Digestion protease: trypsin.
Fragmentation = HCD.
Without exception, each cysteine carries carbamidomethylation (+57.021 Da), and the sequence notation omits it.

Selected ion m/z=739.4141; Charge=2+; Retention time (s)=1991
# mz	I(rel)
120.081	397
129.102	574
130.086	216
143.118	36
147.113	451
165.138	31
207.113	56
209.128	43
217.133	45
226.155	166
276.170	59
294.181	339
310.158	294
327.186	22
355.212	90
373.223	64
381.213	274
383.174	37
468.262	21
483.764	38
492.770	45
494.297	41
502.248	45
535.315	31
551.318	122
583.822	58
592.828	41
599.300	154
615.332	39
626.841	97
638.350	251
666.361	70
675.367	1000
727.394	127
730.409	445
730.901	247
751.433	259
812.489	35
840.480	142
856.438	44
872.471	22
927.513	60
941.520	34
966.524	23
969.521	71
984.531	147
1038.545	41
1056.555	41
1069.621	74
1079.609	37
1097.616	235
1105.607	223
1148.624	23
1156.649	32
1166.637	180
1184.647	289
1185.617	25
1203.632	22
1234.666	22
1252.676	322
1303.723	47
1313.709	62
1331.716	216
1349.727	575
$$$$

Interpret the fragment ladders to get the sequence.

The precursor at m/z 739.4141, charge 2+, has a neutral mass of 1476.814 Da.

Stepping through the y ions from the C-terminus, beginning from water plus a proton (19.018):
y1 147.113: +128.095 = K
y2 294.181: +147.068 = F
y3 381.213: +87.032 = S
y4 494.297: +113.084 = L/I
y5 551.318: +57.021 = G
y6 638.350: +87.032 = S
y7 751.433: +113.083 = L/I
y8 1105.607: +354.174 = K(+226.08)
y9 1252.676: +147.069 = F
y10 1349.727: +97.051 = P
Beyond the last y ion, up to the whole peptide (MH+): 128.09 = K

In the b series, reading runs from the N-terminus and begins at a proton (1.007):
b2 226.155: +225.148 = perhaps K + P (order unknown)
b3 373.223: +147.068 = F
b4 727.394: +354.171 = K(+226.08)
b5 840.480: +113.086 = L/I
b6 927.513: +87.033 = S
b7 984.531: +57.018 = G
b8 1097.616: +113.085 = L/I
b9 1184.647: +87.031 = S
b10 1331.716: +147.069 = F
(MH+ - H2O) less the final b ion: 128.09 = K

With a calculated mass of 1476.816 Da, KPFK[+226.0776]LSGLSFK is the matched peptide. The steps do not tell L from I, so the letters chosen there are not shown by the ladders.

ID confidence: 90%
Matched peaks:
675.367	y10++
1349.727	y10
129.102	y1-H2O
147.113	y1
730.409	precursor-H2O++
120.081	imm. F
294.181	y2
1252.676	y9
1184.647	b9
381.213	y3
751.433	y7
638.350	y6
730.901	precursor-NH3++
1097.616	b8
1105.607	y8
130.086	y1-NH3
1331.716	b10
1166.637	b9-H2O
226.155	b2
599.300	int(PFK[+226.0776])
984.531	b7
840.480	b5
727.394	b4
551.318	y5
626.841	y9++
355.212	b3-H2O
1069.621	a8
666.361	b10++
373.223	b3
1313.709	b10-H2O
927.513	b6
276.170	y2-H2O
583.822	b9-H2O++
1303.723	a10
502.248	int(FK[+226.0776])
492.770	b7++
856.438	int(PFK[+226.0776]LSG)
209.128	b2-NH3
592.828	b9++
494.297	y4
615.332	int(FK[+226.0776]L)
483.764	b7-H2O++
1079.609	b8-H2O
812.489	a5
1156.649	a9
966.524	b7-H2O
1234.666	y9-H2O
468.262	int(K[+226.0776]L)